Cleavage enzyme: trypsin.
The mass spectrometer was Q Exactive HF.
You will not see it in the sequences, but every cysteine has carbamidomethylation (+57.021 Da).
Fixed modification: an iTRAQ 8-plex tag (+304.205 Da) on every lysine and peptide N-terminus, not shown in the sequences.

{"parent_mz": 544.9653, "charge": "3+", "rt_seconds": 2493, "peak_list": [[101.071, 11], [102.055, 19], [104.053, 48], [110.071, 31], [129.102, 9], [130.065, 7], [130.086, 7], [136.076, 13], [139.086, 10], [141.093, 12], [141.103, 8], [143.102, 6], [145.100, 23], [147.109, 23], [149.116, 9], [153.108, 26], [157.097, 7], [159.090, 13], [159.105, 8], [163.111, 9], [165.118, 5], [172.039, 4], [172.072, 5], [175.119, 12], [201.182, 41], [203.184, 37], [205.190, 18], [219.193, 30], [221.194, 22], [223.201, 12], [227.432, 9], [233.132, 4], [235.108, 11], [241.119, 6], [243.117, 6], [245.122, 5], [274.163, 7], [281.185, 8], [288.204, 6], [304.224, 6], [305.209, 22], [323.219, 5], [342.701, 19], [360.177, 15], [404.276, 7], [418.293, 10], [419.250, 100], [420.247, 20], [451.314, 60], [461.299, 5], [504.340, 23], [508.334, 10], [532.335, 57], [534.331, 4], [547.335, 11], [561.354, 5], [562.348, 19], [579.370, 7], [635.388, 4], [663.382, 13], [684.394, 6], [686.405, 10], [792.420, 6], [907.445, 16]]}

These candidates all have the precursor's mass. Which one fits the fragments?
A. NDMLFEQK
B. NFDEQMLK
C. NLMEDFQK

The answer is NLMEDFQK, option C. Count the b and y ions that match: 3 for A, 2 for B and 7 for C.

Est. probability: 99%
Fragment assignments: 101.071: imm Q | 102.055: imm E | 104.053: imm M | 305.209: cleaved tag | 419.250: b1 | 451.314: y1 | 504.340: a2 | 532.335: b2 | 562.348: y2-NH3 | 579.370: y2 | 635.388: a3 | 663.382: b3 | 792.420: b4 | 907.445: b5